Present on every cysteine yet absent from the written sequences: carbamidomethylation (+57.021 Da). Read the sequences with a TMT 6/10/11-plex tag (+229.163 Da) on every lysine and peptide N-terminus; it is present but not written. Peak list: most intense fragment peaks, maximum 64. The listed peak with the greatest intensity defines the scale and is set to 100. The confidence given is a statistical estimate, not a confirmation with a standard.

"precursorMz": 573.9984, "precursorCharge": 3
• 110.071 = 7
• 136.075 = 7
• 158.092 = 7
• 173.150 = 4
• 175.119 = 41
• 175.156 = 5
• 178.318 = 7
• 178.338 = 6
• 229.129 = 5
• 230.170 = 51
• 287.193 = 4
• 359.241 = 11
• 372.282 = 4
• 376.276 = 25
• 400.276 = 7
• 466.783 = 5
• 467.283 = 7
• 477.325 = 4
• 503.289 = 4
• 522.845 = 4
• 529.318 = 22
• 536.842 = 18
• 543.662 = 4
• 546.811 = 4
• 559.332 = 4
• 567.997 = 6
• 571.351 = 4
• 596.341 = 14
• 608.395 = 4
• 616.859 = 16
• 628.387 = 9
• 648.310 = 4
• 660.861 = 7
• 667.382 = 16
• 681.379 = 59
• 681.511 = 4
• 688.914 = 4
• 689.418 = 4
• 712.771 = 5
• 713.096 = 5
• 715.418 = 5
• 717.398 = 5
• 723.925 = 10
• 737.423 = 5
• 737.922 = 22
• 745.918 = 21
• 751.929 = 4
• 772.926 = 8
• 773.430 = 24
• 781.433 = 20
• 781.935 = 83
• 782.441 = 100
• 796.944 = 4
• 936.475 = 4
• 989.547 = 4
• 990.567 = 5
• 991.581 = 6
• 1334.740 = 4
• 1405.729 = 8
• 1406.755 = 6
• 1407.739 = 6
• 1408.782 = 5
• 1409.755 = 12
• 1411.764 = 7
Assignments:
y1 +R 175.119
y3 +IA 359.241
y5 +CE 648.310
y6++ +K 503.289
y7++ +S 546.811
y8++ +V 596.341
y9++ +E 660.861
y10++ +L 717.398
b1 +G 287.193
b2 +L 400.276
b3 +E 529.318
b4 +V 628.387
b5 +S 715.418
b6++ +K 536.842
b7++ +C 616.859
b8++ +E 681.379
b9++ +I 737.922
b10++ +A 773.430
y1-NH3 158.092
y2-NH3 229.129
a2 372.282
prec-H2O+++ 567.997
intact tag 230.170
Proposed peptide: GLEVSKCEIAR
Confidence: 0.99
Modified residues: only the fixed ones | Formula: C68[13C]8H132N18[15N]2O22S | Precursor error: -1.2 ppm | Explained intensity: 43% | Bond coverage: 10 of 10 | Protein match: Coronin-1B (CORO1B, Q9BR76) | Taxon: Homo sapiens | Order not shown by the fragments: none

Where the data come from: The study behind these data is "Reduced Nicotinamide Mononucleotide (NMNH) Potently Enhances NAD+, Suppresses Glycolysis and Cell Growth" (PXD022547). Material from Homo sapiens was analysed. Sample details: material: cultured cells. The digesting enzyme was trypsin. Setup: Orbitrap Fusion Lumos, HCD.